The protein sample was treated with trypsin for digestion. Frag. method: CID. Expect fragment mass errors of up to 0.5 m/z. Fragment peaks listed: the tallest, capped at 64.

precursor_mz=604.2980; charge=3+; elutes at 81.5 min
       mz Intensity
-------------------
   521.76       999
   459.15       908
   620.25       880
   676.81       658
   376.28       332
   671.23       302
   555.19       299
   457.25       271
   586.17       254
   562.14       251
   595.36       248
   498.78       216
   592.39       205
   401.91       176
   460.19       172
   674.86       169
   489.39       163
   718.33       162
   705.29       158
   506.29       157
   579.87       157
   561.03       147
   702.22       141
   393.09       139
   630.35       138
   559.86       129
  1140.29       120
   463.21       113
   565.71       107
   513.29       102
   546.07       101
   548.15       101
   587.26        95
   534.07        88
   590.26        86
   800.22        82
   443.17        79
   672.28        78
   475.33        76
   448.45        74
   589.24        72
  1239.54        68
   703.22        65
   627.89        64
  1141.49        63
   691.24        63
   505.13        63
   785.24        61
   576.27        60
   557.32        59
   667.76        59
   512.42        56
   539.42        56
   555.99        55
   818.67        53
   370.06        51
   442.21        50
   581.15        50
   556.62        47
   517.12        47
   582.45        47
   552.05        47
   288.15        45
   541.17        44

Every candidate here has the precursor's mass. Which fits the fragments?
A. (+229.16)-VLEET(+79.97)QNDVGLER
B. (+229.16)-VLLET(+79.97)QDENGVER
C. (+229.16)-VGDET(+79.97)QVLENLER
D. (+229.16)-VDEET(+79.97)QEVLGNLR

Candidate D, (+229.16)-VDEET(+79.97)QEVLGNLR.

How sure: near certain, 99%
Peak labels:
288.15 → y2
401.91 → y3
457.25 → b6-H3PO4++
459.15 → y4
460.19 → y4 M+1
506.29 → b6++ or y9-H3PO4++
521.76 → b7-H3PO4++
620.25 → b8++ or y10++
627.89 → b9-H3PO4++
667.76 → b9-H2O++
671.23 → y6
672.28 → y6 M+1
676.81 → b9++
702.22 → b4
703.22 → b4 M+1
705.29 → b10++
785.24 → b5-H3PO4
800.22 → y7
818.67 → b12++
1140.29 → b7
1239.54 → b8